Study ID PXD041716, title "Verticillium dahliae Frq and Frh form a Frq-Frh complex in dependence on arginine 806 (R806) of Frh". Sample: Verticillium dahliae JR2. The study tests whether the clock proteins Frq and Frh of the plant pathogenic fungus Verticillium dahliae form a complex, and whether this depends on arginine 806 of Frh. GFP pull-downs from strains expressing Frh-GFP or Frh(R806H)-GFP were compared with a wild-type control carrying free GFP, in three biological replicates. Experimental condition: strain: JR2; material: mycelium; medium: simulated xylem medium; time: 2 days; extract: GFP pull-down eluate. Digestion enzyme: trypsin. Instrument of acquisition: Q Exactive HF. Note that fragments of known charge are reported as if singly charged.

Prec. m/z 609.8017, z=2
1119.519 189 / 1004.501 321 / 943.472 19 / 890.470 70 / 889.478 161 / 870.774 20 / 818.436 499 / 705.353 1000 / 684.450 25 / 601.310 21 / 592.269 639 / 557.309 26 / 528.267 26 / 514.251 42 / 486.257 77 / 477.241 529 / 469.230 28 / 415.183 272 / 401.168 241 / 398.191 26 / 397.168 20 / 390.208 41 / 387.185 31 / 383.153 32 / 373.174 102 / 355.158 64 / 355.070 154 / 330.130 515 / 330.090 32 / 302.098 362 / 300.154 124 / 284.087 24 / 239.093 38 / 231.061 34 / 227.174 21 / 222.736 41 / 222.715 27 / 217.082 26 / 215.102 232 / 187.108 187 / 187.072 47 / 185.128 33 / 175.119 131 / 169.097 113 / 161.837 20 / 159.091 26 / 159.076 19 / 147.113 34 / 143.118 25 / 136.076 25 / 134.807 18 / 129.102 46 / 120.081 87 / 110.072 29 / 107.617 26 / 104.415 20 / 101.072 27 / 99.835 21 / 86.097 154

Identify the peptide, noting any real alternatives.
VDDALLDSSQR (confidence 0.99)

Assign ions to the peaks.
86.097 immonium L/I
101.072 immonium Q
159.076 DA-CO internal
175.119 y1
185.128 AL internal
187.072 DA internal
187.108 a2
215.102 b2
227.174 LL internal
231.061 DD internal
300.154 DAL internal
302.098 DDA internal
330.130 b3
373.174 a4
383.153 b4-H2O
390.208 y3
401.168 b4
415.183 DDAL internal
477.241 y4
486.257 a5
514.251 b5
592.269 y5
705.353 y6
818.436 y7
889.478 y8
1004.501 y9
1119.519 y10

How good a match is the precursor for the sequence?
The error is 0.0 ppm, given a calculated m/z of 609.8017.

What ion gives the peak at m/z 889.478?
Ion y8 is the peak at m/z 889.478: the last 8 residues (ALLDSSQR), charge 1+.

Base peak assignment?
Peak m/z 705.353 -> y6: the last 6 residues (LDSSQR), charge 1+.